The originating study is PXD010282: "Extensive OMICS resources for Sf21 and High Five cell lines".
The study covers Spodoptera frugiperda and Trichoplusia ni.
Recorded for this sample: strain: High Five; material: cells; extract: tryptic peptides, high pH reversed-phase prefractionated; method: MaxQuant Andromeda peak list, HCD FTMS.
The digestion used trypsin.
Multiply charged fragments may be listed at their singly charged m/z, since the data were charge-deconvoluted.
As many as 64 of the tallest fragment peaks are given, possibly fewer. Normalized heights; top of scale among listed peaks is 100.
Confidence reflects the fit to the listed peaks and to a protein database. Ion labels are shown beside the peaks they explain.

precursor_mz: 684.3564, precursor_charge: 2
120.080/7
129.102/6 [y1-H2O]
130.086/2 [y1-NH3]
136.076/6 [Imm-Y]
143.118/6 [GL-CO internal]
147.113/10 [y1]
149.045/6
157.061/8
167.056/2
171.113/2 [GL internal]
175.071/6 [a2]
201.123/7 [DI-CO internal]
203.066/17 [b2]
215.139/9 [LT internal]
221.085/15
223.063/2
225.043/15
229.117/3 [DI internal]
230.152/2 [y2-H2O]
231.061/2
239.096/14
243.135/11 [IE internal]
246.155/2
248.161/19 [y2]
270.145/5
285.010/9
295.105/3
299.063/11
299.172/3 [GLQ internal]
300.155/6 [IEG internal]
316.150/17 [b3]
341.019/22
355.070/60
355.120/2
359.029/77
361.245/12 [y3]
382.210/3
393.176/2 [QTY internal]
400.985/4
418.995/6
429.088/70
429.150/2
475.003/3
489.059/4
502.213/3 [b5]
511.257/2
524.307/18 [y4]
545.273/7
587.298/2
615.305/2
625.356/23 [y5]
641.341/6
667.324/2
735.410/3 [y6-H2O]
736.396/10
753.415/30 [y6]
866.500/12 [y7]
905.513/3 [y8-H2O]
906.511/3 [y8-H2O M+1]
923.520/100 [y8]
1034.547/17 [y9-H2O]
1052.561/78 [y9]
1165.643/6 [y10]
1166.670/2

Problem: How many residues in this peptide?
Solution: It contains 12 residues.

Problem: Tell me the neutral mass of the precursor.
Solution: Take the m/z, subtract 1.00728, multiply what remains by 2, and you get 1366.698 Da.

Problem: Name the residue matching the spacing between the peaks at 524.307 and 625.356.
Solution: The spacing of 101.049 matches threonine (T), whose residue mass is 101.048.

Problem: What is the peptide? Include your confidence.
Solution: SDIEGLQTYLTK [0.99]

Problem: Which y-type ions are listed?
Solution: y1, y2, y3, y4, y5, y6, y7, y8, y9 and y10.

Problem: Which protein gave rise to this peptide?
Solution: Golgin subfamily A member 4 (LOC118262310, A0A9R0EEZ8, Spodoptera frugiperda), residues 1190 to 1201; the same sequence is also encoded elsewhere (other genes: 2).

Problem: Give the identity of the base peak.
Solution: At m/z 923.520: y8, corresponding to the last 8 residues (GLQTYLTK), charge 1+.